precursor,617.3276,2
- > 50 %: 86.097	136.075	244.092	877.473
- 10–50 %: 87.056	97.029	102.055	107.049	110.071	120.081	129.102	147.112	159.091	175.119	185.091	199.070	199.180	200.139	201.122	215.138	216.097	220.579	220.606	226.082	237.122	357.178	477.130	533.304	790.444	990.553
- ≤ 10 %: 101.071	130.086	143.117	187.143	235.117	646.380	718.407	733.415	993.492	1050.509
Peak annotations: y1 +R (175.119); y5 (533.304); y6 +L (646.380); y7 +S (733.415); y8 +G (790.444); y9 +S (877.473); y10 +I (990.553); b2 +NE (244.092); b3 +I (357.178); b2-H2O (226.082); a1 (87.056); a2 (216.097); int(LT-CO) (187.143); int(IS) (201.122); int(LT) (215.138); immonium L/I (86.097); immonium E (102.055)
Peptide call: NEISGSLSGLTR 99%
Modifications: none
Chemical formula: C50H88N16O20
Precursor mass error: +3.7 ppm
Bonds covered: 7 of 11
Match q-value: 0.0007
Protein match: threonine--tRNA ligase (PF3D7_1126000, Q8IIA4)
Observed mass: 1232.641 Da

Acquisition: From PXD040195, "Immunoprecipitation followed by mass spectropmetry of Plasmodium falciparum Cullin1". The sample derives from Plasmodium falciparum 3D7. Recorded for this sample: material: parasite lysate (asexual erythrocytic stages); genotype: GFP-expressing control; treatment: GFP-Trap immunoprecipitation; time: asynchronous culture; medium: RPMI 1640-albumax with human erythrocytes; extract: GFP-Trap eluate, in-gel tryptic digest. Peptides were generated by digestion with trypsin. MS2 spectra: HCD, acquired on Q Exactive HF.